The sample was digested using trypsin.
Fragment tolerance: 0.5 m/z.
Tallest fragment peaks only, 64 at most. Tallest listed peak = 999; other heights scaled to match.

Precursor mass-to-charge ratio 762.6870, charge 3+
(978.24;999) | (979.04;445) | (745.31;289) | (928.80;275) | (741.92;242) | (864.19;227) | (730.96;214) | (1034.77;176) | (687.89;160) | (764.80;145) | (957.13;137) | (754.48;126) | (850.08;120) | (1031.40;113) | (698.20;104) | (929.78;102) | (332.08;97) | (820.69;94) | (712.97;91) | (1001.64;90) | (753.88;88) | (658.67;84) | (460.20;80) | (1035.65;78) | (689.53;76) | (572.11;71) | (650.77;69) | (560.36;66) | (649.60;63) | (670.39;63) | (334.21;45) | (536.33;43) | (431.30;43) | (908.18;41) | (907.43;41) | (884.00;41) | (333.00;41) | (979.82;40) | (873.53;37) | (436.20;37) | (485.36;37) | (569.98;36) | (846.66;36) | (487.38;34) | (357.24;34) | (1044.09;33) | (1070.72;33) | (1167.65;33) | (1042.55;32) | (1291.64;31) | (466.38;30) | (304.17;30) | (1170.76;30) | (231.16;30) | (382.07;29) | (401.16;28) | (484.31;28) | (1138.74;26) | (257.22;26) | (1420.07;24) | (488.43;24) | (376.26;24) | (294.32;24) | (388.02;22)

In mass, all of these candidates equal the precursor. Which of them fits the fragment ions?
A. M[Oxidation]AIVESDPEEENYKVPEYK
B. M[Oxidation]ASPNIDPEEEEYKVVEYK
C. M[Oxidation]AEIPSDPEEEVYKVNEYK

M[Oxidation]AIVESDPEEENYKVPEYK, listed as A.

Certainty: confident, 98%
Fragment ions: y16^2+ at 978.24, y6-H2O or b7-NH3 at 745.31, y15^2+ at 928.80, y14^2+ at 864.19, y17^2+ at 1034.77, b3 at 332.08, y13^2+ at 820.69, b5 at 560.36, y4 at 536.33, b4 at 431.30, a3 at 304.17